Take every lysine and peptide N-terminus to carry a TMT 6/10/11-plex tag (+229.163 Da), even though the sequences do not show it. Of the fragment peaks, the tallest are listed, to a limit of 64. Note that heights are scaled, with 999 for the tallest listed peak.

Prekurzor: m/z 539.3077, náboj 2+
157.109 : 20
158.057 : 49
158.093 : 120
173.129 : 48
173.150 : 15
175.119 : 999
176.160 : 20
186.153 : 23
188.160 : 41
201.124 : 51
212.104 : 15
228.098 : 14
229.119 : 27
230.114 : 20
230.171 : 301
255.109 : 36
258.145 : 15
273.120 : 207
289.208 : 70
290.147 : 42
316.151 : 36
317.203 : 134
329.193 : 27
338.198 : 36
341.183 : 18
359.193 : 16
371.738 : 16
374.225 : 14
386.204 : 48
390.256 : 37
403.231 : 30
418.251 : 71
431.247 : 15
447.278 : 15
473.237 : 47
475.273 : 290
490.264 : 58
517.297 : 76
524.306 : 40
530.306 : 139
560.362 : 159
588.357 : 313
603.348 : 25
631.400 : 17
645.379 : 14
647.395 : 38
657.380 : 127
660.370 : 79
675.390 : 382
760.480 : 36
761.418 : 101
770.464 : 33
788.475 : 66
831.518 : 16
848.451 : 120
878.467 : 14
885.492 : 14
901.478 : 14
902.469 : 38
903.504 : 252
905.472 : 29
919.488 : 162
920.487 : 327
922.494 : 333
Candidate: STGISLDR
Assignment confidence: almost certain, 99%
Modifications: only the fixed ones
Chemical formula: C42[13C]4H81N12[15N]O16
Theoretical neutral mass: 1076.6029 Da
Matched intensity: 74%
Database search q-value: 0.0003
Neutral mass: 1076.601 Da
Order not fixed by the main ion series: none
Assignments:
mz,ion
157.109,y1-H2O+
158.093,y1-NH3+
173.129,internal-IS-CO
175.119,y1+
201.124,internal-IS
229.119,internal-LD
230.171,intact tag
258.145,internal-GIS
273.120,y2-NH3+
289.208,a1+
290.147,y2+
316.151,internal-SLD
317.203,b1+
359.193,internal-TGIS
386.204,y3-NH3+
390.256,a2+
403.231,y3+
418.251,b2+
447.278,a3+
473.237,y4-NH3+
475.273,b3+
490.264,y4+
530.306,p-H2O++
560.362,a4+
588.357,b4+
603.348,y5+
647.395,a5+
657.380,b5-H2O+
660.370,y6+
675.390,b5+
760.480,a6+
761.418,y7+
770.464,b6-H2O+
788.475,b6+
885.492,b7-H2O+
903.504,b7+

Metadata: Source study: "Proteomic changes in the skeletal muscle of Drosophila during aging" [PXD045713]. The sample material stems from Drosophila melanogaster. enzyme=trypsin. The mass spectrometer used was Orbitrap Fusion, with HCD as the fragmentation method.